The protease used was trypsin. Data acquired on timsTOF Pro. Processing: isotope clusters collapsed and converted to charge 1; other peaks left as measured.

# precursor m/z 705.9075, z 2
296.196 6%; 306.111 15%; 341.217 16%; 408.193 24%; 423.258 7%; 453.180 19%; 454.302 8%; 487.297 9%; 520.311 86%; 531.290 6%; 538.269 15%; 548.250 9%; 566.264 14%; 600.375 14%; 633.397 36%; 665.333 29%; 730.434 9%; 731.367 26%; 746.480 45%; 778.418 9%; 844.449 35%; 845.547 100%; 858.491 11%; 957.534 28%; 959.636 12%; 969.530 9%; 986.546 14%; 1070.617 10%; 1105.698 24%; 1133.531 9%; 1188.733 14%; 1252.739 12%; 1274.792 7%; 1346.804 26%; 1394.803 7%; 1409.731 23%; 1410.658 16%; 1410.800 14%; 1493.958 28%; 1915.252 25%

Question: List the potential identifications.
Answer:
1) SAM(ox)FLVLLPYLK	99%

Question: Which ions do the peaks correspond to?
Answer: 306.111 = b3, 408.193 = int(M(ox)FL), 423.258 = y3, 453.180 = b4, 520.311 = y4, 538.269 = a5, 548.250 = b5-H2O, 566.264 = b5, 633.397 = y5, 665.333 = b6, 746.480 = y6, 778.418 = b7, 845.547 = y7, 1105.698 = y9, 1188.733 = y10-CH4SO, 1252.739 = y10, 1410.800 = prec

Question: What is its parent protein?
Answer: Peroxisome assembly protein 12 (Pex12, Q8VC48), residues 116 to 127; number of other genes with the same peptide: 1.